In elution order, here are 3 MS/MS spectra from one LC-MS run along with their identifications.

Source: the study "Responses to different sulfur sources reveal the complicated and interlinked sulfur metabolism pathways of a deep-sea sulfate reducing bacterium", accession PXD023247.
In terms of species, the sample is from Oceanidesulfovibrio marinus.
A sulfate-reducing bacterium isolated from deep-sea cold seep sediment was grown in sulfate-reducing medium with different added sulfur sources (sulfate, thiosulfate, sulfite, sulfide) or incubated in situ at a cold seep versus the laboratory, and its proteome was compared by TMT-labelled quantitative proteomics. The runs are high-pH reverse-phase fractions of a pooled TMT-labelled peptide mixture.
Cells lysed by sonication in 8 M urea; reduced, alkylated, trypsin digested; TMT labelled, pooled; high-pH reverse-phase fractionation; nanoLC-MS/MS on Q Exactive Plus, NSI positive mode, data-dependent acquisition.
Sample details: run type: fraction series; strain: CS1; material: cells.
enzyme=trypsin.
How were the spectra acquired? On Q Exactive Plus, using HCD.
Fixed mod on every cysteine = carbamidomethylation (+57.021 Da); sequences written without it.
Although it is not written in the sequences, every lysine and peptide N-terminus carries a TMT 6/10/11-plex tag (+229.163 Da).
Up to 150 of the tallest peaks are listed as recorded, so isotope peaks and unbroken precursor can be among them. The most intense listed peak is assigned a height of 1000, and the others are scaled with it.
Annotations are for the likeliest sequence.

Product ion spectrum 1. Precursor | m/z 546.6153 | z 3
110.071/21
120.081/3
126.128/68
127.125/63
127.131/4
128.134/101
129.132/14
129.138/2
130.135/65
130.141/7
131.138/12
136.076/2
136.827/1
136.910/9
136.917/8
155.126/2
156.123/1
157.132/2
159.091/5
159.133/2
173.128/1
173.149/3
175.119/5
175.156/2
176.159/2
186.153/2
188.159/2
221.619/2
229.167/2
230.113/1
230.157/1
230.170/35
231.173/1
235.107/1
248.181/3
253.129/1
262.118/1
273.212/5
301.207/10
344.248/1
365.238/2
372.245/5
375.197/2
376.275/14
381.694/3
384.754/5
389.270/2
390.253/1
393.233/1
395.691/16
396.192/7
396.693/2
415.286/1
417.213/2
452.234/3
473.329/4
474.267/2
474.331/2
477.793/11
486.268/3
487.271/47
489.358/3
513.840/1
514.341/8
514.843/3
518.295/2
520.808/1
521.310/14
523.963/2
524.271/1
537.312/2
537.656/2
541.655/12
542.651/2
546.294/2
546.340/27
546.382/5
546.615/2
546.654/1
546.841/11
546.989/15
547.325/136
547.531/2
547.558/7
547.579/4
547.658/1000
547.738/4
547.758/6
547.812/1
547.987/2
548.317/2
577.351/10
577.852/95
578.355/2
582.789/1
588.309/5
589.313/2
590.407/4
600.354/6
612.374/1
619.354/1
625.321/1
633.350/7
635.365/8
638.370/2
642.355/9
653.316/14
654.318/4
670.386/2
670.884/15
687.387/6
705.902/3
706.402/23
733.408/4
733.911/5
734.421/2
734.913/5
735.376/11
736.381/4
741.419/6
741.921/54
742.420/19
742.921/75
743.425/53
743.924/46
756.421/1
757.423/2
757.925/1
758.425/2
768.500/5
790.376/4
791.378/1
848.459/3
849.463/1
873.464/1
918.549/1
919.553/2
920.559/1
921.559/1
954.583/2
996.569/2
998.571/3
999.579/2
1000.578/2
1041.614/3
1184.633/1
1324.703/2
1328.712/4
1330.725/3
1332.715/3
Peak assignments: 175.119 (y1 +R), 375.197 (y3 +AE), 474.267 (y4 +V), 588.309 (y5 +N), 735.376 (y6 +F), 848.459 (y7 +L), 393.233 (b1 +Y), 524.271 (b2 +M), 653.316 (b3 +E), 790.376 (b4 +H), 395.691 (b4++), 452.234 (b5++ +L), 582.789 (b7++ +FN), 365.238 (a1), 625.321 (a3), 546.615 (parent+++), 110.071 (imm H), 120.081 (imm F), 136.076 (imm Y), 230.170 (tag ion), 126.128 (reporter ion), 127.125 (reporter ion), 127.131 (reporter ion), 128.134 (reporter ion), 129.132 (reporter ion), 129.138 (reporter ion), 130.135 (reporter ion), 130.141 (reporter ion), 131.138 (reporter ion), 231.173 (tag ion isotope), 396.192 (b4++ isotope), 396.693 (b4++ 2nd isotope), 589.313 (y5 isotope), 654.318 (b3 isotope), 736.381 (y6 isotope), 791.378 (b4 isotope), 849.463 (y7 isotope)
Match: YMEHLFNVAER - 90%
Mass error: +0.4 ppm

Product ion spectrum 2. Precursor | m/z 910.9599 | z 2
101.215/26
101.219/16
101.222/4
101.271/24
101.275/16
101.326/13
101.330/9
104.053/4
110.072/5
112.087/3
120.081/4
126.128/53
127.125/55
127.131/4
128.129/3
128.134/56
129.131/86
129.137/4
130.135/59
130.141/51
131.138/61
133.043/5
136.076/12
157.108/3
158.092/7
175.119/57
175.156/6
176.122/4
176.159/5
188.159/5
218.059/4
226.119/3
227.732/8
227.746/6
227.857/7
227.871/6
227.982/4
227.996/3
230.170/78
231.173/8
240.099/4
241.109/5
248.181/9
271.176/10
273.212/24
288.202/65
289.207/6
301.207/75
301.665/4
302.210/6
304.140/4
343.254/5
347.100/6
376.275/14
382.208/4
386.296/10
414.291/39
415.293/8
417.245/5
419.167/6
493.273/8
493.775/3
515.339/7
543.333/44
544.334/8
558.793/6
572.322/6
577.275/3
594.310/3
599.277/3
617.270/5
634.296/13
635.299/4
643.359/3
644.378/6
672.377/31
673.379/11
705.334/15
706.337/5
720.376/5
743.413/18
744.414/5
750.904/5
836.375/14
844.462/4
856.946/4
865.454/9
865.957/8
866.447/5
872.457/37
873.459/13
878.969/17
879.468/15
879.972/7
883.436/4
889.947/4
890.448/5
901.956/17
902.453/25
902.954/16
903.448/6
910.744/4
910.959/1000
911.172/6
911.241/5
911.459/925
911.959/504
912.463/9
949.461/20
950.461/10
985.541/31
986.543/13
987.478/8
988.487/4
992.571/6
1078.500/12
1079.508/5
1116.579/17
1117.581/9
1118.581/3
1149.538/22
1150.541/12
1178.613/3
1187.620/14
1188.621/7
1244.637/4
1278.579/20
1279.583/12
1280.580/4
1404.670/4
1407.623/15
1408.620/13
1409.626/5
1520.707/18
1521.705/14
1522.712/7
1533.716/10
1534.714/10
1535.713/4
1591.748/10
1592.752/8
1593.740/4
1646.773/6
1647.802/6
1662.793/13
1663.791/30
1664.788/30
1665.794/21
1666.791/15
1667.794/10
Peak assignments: 175.119 (y1 +R), 288.202 (y2 +I), 417.245 (y3 +E), 577.275 (y4 +C), 634.296 (y5 +G), 705.334 (y6 +A), 836.375 (y7 +M), 949.461 (y8 +L), 1078.500 (y9 +E), 1149.538 (y10 +A), 1278.579 (y11 +E), 1407.623 (y12 +E), 1520.707 (y13 +L), 301.207 (b1 +A), 414.291 (b2 +L), 543.333 (b3 +E), 672.377 (b4 +E), 743.413 (b5 +A), 872.457 (b6 +E), 985.541 (b7 +L), 1116.579 (b8 +M), 1187.620 (b9 +A), 1244.637 (b10 +G), 1404.670 (b11 +C), 1533.716 (b12 +E), 157.108 (y1-H2O), 158.092 (y1-NH3), 271.176 (y2-NH3), 617.270 (y5-NH3), 273.212 (a1), 386.296 (a2), 515.339 (a3), 644.378 (a4), 844.462 (a6), 901.956 (parent-H2O++), 910.959 (parent++), 218.059 (GC internal), 347.100 (GCE internal), 104.053 (imm M), 112.087 (imm R-NH3), 133.043 (imm C(cam)), 230.170 (tag ion), 126.128 (reporter ion), 127.125 (reporter ion), 127.131 (reporter ion), 128.129 (reporter ion), 128.134 (reporter ion), 129.131 (reporter ion), 129.137 (reporter ion), 130.135 (reporter ion), 130.141 (reporter ion), 131.138 (reporter ion), 176.122 (y1 isotope), 231.173 (tag ion isotope), 289.207 (y2 isotope), 302.210 (b1 isotope), 415.293 (b2 isotope), 544.334 (b3 isotope), 635.299 (y5 isotope), 673.379 (b4 isotope), 706.337 (y6 isotope), 744.414 (b5 isotope), 873.459 (b6 isotope), 902.453 (parent-H2O++ isotope), 902.954 (parent-H2O++ 2nd isotope), 903.448 (parent-H2O++ 3rd isotope), 911.459 (parent++ isotope), 911.959 (parent++ 2nd isotope), 912.463 (parent++ 3rd isotope), 950.461 (y8 isotope), 986.543 (b7 isotope), 1079.508 (y9 isotope), 1117.581 (b8 isotope), 1118.581 (b8 2nd isotope), 1150.541 (y10 isotope), 1188.621 (b9 isotope), 1279.583 (y11 isotope), 1280.580 (y11 2nd isotope), 1408.620 (y12 isotope), 1409.626 (y12 2nd isotope), 1521.705 (y13 isotope), 1522.712 (y13 2nd isotope), 1534.714 (b12 isotope), 1535.713 (b12 2nd isotope)
Match: ALEEAELMAGCEIR - 99%
Mass error: +2.3 ppm
Protein match: Cell division protein FtsA (ftsA, A0A6P1ZMZ6)
Species: Oceanidesulfovibrio marinus

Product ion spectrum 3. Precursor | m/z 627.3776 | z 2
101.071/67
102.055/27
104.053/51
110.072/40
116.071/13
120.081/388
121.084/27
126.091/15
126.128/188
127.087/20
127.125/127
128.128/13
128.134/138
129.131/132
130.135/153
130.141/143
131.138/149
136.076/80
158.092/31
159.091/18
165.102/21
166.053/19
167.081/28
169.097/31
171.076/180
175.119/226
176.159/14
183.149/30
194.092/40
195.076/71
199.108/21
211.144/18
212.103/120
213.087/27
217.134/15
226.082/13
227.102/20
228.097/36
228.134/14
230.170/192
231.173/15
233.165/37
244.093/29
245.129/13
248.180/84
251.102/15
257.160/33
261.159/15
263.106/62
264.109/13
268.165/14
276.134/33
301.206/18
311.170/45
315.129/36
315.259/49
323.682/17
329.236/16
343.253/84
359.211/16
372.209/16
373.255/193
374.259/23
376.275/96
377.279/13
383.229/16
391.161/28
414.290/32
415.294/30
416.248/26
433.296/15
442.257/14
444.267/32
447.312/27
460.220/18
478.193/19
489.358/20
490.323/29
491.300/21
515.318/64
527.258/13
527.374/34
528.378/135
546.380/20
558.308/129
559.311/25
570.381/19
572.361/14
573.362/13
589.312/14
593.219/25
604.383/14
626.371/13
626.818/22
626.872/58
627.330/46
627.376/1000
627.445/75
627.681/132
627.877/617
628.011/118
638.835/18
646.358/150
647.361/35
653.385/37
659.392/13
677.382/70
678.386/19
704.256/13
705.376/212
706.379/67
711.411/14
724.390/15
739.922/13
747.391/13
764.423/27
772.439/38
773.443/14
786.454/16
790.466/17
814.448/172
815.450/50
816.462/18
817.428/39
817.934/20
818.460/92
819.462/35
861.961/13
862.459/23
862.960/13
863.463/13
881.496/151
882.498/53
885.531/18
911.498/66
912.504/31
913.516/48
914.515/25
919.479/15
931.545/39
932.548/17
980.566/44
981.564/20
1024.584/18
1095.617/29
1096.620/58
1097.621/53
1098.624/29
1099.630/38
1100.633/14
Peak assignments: 175.119 (y1 +R), 373.255 (y3 +VV), 764.423 (y6 +YLD), 911.498 (y7 +F), 343.253 (b1 +I), 490.323 (b2 +F), 653.385 (b3 +Y), 881.496 (b5 +LD), 980.566 (b6 +V), 158.092 (y1-NH3), 257.160 (y2-NH3), 315.259 (a1), 627.376 (parent++), 120.081 (imm F), 136.076 (imm Y), 230.170 (tag ion), 126.128 (reporter ion), 127.125 (reporter ion), 128.128 (reporter ion), 128.134 (reporter ion), 129.131 (reporter ion), 130.135 (reporter ion), 130.141 (reporter ion), 131.138 (reporter ion), 121.084 (imm F isotope), 231.173 (tag ion isotope), 374.259 (y3 isotope), 627.877 (parent++ isotope), 882.498 (b5 isotope), 912.504 (y7 isotope), 981.564 (b6 isotope)
Match: IFYLDVVR - 99%
Mass error: +1.9 ppm